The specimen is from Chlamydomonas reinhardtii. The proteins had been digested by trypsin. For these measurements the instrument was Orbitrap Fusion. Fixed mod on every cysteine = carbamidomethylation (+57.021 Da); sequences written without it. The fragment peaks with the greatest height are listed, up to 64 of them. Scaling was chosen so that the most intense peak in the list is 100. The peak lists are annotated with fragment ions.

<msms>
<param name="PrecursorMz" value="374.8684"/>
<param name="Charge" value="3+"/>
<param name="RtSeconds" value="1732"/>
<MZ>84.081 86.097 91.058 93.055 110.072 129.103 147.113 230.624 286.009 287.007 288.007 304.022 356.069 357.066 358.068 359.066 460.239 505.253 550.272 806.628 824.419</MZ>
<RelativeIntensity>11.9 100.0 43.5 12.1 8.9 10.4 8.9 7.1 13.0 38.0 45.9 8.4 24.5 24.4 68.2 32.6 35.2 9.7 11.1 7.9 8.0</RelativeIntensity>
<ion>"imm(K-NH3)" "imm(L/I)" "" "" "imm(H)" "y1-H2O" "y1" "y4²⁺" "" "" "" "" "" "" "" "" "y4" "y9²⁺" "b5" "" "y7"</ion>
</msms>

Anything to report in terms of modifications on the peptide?
Modifications to report: none.

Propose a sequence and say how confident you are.
LGQHNIPSEK
Reliability: very high
Alternatives: -

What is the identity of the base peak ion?
The peak at m/z 86.097 is assigned to imm(L/I), which represents the immonium ion of leucine or isoleucine.

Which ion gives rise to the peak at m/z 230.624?
The m/z 230.624 peak is y4²⁺, meaning the last 4 residues (PSEK), charge 2+.